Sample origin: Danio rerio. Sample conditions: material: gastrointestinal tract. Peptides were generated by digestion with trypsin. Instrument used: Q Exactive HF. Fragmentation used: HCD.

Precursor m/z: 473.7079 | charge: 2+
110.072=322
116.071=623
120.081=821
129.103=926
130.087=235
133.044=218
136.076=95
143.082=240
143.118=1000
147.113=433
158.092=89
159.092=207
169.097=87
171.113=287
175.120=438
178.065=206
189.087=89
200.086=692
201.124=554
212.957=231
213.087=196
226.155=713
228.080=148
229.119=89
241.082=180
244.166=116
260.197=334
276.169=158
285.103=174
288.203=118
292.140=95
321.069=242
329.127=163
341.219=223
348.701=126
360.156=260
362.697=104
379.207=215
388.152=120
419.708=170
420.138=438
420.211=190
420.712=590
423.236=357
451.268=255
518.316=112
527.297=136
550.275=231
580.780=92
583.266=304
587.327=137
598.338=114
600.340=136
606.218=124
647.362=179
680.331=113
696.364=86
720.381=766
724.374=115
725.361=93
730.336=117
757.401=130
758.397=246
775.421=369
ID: ESFC[Carbamidomethyl]FTR [fairly confident, 90%]
Chemical formula: C41H59N11O13S | Monoisotopic mass: 945.4015 Da | Precursor mass error: -0.2 ppm | Share of listed intensity explained: 16% | Backbone bonds with an ion: 5 of 6 | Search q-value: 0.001 | Neutral mass: 945.401 Da
Peak labels: Imm-F at 120.081; Imm-C(cam) at 133.044; y1-NH3 at 158.092; y1 at 175.120; a2 at 189.087; y2 at 276.169; y4++ at 292.140; y3 at 423.236; y4 at 583.266; y5 at 730.336
Likely co-fragmented peptide: C[Carbamidomethyl]C[Carbamidomethyl]VWPKP (2+), giving y1 at 116.071; y2 at 244.166; b2 at 321.069; y3 at 341.219; b3 at 420.138; y4 at 527.297; b4 at 606.218